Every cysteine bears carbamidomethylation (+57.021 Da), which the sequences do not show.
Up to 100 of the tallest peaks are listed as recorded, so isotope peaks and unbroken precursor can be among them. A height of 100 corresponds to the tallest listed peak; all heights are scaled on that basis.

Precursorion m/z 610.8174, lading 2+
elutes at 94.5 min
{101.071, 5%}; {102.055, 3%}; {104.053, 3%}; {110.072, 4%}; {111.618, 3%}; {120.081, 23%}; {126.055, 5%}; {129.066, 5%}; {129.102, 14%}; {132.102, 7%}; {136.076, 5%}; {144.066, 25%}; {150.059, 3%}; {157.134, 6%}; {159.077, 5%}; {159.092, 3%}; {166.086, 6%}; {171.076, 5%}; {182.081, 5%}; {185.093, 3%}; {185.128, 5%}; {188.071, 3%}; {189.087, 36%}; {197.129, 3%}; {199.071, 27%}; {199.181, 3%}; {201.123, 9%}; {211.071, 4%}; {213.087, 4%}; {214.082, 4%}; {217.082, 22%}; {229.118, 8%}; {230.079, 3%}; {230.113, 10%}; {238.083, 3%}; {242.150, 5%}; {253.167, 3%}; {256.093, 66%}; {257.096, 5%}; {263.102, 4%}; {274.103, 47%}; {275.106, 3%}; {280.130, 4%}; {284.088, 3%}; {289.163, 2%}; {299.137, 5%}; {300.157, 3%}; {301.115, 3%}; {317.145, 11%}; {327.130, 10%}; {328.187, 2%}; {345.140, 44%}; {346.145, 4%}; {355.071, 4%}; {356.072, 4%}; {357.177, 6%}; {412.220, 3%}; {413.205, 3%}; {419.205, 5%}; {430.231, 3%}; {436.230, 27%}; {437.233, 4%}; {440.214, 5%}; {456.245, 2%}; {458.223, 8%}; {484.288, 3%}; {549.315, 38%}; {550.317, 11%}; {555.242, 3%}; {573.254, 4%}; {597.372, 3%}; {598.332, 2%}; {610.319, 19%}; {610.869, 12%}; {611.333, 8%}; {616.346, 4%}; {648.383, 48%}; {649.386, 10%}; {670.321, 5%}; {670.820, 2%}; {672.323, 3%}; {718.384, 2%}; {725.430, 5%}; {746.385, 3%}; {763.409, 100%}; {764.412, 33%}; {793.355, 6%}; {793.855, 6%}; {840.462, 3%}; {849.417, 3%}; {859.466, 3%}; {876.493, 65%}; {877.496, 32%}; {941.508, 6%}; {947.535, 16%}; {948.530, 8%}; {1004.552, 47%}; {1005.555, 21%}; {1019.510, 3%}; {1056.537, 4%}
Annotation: 166.09: y1 | 280.13: y2 | 436.23: y3 | 549.32: y4 | 648.38: y5 | 763.41: y6 | 876.49: y7 | 947.54: y8 | 1004.55: y9 | 217.08: b2 | 274.10: b3 | 345.14: b4 | 458.22: b5 | 573.25: b6 | 672.32: b7 | 941.51: b9 | 263.10: y2-NH3 | 419.21: y3-NH3 | 746.39: y6-NH3 | 859.47: y7-NH3 | 199.07: b2-H2O | 256.09: b3-H2O | 327.13: b4-H2O | 440.21: b5-H2O | 555.24: b6-H2O | 189.09: a2 | 317.15: a4 | 430.23: a5 | 101.07: int GA-CO | 129.07: int GA | 157.13: int AL-CO | 159.08: int TG | 185.13: int AL | 201.12: int LD-CO | 229.12: int LD | 230.11: int TGA | 242.15: int GAL | 300.16: int ALD | 328.19: int LDV | 357.18: int GALD | 484.29: int DVIR | 120.08: imm(F) | 257.10: b3-H2O+i | 275.11: b3+i | 346.15: b4+i | 437.23: y3+i | 550.32: y4+i | 649.39: y5+i | 764.41: y6+i | 877.50: y7+i | 948.53: y8+i | 1005.56: y9+i
Putative peptide: DTGALDVIRNF
Confidence: 99%
Runners-up: none in contention
Molecular formula: C53H85N15O18
Error: +0.4 ppm
Bonds covered: 9 of 10
Source protein: RNA-binding protein RO60 (RO60, P10155)
Protein's organism: Homo sapiens

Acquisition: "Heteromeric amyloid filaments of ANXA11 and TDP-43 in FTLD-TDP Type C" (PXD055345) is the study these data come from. The sample derives from Homo sapiens. Recorded for this sample: material: prefrontal cortex, sarkosyl-insoluble filament extract; clinical group: FTLD-TDP type C; extract: sarkosyl-insoluble, chymotrypsin digest; fraction: 3. Protein cleavage by chymotrypsin. Spectra were acquired by HCD fragmentation; the instrument was Q Exactive Plus.